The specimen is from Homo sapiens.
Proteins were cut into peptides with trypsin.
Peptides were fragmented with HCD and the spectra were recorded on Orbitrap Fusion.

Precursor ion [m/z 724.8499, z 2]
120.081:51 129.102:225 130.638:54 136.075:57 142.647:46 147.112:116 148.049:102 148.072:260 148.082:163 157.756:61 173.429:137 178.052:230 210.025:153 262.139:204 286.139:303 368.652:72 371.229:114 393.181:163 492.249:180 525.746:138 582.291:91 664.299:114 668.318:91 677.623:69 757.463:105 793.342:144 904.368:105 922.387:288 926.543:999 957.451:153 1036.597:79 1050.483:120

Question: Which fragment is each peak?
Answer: {"147.112": "y1 +K", "262.139": "y2 +D", "393.181": "y3 +M", "492.249": "y4 +V", "664.299": "y6 +GD", "793.342": "y7 +E", "922.387": "y8 +E", "1050.483": "y9 +K", "525.746": "y9²⁺", "582.291": "y10²⁺ +L", "668.318": "y12²⁺ +GD", "286.139": "b3 +LGD", "957.451": "b9", "129.102": "y1-H2O", "904.368": "y8-H2O", "371.229": "internal-LKE"}

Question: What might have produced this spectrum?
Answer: LGDLKEEGDVMDK (prob. 99%)

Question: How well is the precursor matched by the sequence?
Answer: Using the theoretical m/z of 724.8505, one obtains an error of -0.8 ppm.

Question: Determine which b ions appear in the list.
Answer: b3 and b9.

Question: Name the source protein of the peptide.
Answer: Pumilio homolog 1 (PUM1, Q14671), residues 266 to 278.

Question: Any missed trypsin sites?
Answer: 1 altogether: after K5.